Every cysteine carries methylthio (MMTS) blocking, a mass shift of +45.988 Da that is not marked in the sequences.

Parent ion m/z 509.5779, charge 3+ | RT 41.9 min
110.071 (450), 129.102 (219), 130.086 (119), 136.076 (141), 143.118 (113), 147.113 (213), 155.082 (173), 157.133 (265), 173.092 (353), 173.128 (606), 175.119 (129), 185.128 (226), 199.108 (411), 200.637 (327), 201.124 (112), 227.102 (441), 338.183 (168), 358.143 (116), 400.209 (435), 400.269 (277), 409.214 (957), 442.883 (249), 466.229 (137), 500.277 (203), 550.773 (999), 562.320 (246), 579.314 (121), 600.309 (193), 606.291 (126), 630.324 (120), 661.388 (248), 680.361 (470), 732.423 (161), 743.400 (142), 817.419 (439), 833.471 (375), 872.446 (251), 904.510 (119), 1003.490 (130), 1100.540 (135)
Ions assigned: y1 +R at 175.119 | y3 +PK at 400.269 | y3^2 at 200.637 | y5 +DD at 630.324 | y6 +L at 743.400 | y7 +E at 872.446 | y8 +M at 1003.490 | y9 +P at 1100.540 | y9^2 at 550.773 | y11^3 +PE at 442.883 | y10-H2O^2 at 606.291 | a2 at 173.092 | internal EPM at 358.143
Candidates, best first:
* EAPEPMELDDPKR (almost certain)
Chemical formula: C64H103N17O24S
Precursor error: +2.4 ppm
Intensity explained: 30%
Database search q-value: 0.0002
Precursor neutral mass: 1525.712 Da
Residues the ladder does not order: E1-A2, P3-E4, P11-K12
Probably mixed in: LATAVSLTNK, charge 2, m/z 509.30; its peaks: y1 at 147.113 | b2 at 185.128 | y5 at 562.320 | y6 at 661.388 | y7 at 732.423 | y8 at 833.471 | y9 at 904.510

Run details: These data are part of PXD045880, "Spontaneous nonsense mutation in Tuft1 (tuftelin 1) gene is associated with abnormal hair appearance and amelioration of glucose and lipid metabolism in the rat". Organism: Rattus norvegicus. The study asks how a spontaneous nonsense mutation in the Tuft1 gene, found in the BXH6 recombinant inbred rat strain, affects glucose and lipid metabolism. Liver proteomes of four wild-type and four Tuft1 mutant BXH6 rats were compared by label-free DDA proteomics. The sample: strain: BXH6 recombinant inbred; material: liver; genotype: wild type. Protease: trypsin. Instrument: Orbitrap Exploris 480 (fragmentation by HCD).